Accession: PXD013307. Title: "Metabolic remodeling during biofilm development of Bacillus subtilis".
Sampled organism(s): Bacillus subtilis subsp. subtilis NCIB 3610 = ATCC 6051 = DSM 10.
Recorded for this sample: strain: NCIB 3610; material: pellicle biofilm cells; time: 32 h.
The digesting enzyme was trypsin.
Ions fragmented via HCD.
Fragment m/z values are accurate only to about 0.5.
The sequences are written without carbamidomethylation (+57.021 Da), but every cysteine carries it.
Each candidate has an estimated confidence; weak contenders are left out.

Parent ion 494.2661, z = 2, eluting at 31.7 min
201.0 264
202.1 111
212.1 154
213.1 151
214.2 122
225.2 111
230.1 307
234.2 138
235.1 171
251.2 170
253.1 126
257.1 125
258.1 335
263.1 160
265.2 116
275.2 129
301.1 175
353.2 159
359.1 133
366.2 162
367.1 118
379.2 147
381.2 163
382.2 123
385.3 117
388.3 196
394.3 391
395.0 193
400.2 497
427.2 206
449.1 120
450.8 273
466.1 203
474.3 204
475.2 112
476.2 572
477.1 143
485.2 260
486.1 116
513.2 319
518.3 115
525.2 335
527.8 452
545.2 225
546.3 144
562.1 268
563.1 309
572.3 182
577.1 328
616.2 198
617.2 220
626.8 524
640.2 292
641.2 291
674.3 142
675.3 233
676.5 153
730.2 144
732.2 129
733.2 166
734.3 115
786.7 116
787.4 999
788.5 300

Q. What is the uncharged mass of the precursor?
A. Computed: 986.518 Da. Method: (m/z − 1.00728) × 2.

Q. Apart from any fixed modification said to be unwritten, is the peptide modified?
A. Nope.

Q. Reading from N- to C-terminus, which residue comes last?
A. K, that is, lysine.

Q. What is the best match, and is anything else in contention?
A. SLFDHLQK, probability 98%

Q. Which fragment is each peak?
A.
  201.0 b2
  257.1 y2-H2O
  275.2 y2
  388.3 y3
  394.3 y6(2+)
  485.2 parent-H2O(2+)
  525.2 y4
  640.2 y5
  787.4 y6
  788.5 y6 isotope